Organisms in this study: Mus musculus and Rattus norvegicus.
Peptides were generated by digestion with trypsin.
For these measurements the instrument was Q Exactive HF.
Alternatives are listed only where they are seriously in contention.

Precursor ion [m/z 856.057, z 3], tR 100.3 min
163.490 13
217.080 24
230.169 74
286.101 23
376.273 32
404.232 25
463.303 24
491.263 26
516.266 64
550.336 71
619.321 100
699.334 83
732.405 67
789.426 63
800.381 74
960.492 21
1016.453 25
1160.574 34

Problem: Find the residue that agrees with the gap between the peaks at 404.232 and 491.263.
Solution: The residue mass of serine (S) is 87.032, which matches the gap of 87.031.

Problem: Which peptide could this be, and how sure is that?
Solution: (+229.16)-SSSQLGGNAESSESSETC(+45.99)SSK(+229.16) (high, 99%)

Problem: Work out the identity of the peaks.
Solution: 619.321 [b4]; 699.334 [y4]; 230.169 [tag ion]; 800.381 [y5]; 550.336 [y3]; 732.405 [b5]; 789.426 [b6]; 1160.574 [b10]; 376.273 [y1]; 491.263 [b3]; 1016.453 [y7]; 404.232 [b2]; 463.303 [y2]; 217.080 [internal ES]; 960.492 [b8]

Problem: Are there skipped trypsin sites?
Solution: No missed cleavages.

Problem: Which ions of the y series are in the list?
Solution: y1, y2, y3, y4, y5 and y7.

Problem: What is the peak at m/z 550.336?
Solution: The peak at m/z 550.336 is the ion y3, which here means the last 3 residues (SSK), charge 1+.